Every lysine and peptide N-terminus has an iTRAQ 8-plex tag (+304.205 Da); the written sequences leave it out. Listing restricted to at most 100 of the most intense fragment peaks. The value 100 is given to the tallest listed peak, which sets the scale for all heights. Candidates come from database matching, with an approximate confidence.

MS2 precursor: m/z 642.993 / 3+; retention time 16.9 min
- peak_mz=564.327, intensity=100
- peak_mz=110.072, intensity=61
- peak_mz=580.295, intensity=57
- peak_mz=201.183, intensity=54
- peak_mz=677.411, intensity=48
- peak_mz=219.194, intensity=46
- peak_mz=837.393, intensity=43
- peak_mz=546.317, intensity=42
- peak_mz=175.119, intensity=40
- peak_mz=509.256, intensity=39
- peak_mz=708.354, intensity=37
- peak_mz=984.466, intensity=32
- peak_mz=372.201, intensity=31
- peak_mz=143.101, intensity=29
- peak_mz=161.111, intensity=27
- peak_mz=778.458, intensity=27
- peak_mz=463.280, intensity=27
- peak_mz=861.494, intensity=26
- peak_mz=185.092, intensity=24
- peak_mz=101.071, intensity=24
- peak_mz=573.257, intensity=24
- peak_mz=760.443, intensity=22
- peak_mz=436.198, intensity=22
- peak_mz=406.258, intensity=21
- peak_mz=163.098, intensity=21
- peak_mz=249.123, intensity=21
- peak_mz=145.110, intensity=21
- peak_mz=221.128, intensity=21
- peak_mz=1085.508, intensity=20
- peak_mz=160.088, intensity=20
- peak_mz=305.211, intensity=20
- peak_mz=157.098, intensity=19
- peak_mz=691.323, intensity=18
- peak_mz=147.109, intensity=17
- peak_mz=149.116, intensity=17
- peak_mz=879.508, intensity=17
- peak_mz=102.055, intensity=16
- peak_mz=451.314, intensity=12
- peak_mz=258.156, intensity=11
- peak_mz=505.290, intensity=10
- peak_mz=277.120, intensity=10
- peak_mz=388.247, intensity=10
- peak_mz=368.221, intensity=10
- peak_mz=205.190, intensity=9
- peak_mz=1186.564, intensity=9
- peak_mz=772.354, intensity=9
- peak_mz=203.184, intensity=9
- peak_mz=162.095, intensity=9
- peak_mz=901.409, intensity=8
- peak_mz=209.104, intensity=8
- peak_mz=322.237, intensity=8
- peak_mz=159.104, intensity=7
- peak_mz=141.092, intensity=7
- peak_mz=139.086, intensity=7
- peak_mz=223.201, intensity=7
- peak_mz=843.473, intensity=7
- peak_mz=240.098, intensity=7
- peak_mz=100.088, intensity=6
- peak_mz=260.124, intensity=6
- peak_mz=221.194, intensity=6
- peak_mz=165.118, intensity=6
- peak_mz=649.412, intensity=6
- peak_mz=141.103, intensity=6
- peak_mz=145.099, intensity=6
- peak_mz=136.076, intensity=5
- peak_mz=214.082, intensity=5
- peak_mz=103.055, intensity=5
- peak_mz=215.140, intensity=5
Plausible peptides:
  TGTITTFEQAHNM[Oxidation]R (confidence 99%)
Mods: oxidation on M13; Molecular formula: C74[13C]7H131N24[15N]O27S; Matched intensity: 60%; Bonds covered: 11 of 13; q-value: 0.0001; Measured neutral mass: 1925.957 Da; Order not shown by the fragments: Q9-A10, N12-M13
Peak assignments: {"564.33": "b3", "110.07": "immonium H", "580.30": "y5-CH4SO", "677.41": "b4", "837.39": "y7-CH4SO", "546.32": "b3-H2O", "175.12": "y1", "509.26": "y4-CH4SO", "708.35": "y6-CH4SO", "984.47": "y8-CH4SO", "372.20": "y3-CH4SO", "778.46": "b5", "463.28": "b2", "861.49": "b6-H2O", "101.07": "immonium Q", "573.26": "y4", "760.44": "b5-H2O", "436.20": "y3", "406.26": "b1", "1085.51": "y9-CH4SO", "305.21": "whole tag", "879.51": "b6", "102.06": "immonium E", "258.16": "y2-CH4SO", "1186.56": "y10-CH4SO", "772.35": "y6", "901.41": "y7"}

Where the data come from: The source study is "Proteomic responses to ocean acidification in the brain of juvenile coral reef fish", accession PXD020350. Sample origin: Acanthochromis polyacanthus. Sample details: material: whole brain; time: juvenile, 5 weeks old; extract: protein, tryptic peptides, SCX fractionated; mixed channels: control and elevated CO2 (short-term, long-term, inter-generational) for sensitive and tolerant parental phenotypes. Proteins were digested with trypsin. The instrument was Q Exactive HF.